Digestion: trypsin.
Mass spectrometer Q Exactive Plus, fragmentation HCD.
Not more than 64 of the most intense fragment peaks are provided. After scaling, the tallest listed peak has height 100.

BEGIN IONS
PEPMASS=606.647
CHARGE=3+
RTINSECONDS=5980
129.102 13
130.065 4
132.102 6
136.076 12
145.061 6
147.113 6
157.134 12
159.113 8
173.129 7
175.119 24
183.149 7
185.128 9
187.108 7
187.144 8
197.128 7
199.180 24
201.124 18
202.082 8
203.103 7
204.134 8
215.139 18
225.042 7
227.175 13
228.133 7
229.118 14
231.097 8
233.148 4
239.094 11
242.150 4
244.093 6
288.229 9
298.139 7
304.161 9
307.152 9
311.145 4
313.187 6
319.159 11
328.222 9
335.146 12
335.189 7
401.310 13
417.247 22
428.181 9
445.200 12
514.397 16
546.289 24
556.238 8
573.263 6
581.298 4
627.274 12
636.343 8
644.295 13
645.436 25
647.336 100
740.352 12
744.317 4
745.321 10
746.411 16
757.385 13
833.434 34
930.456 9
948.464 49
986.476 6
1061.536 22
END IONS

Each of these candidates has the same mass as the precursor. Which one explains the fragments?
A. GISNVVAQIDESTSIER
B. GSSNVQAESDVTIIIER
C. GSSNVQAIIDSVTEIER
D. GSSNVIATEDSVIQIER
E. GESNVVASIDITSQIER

C (GSSNVQAIIDSVTEIER).

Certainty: almost certain, 99%
Assignments:
- 647.336: y5
- 948.464: y8
- 833.434: y7
- 199.180: internal II-CO
- 546.289: y4
- 175.119: y1
- 417.247: y3
- 1061.536: y9
- 201.124: internal VT
- 746.411: y6
- 229.118: internal ID
- 227.175: internal II
- 757.385: b8
- 644.295: b7
- 157.134: internal AI-CO
- 627.274: b7-NH3
- 740.352: b8-NH3
- 445.200: b5
- 304.161: y2
- 930.456: y8-H2O
- 428.181: b5-NH3
- 185.128: internal AI
- 231.097: internal TE
- 556.238: b6-NH3
- 202.082: internal SN
- 159.113: internal SV-CO
- 187.108: internal SV
- 173.129: internal VT-CO
- 228.133: internal VQ
- 203.103: internal TE-CO
- 573.263: b6
- 145.061: b2
- 313.187: internal QAI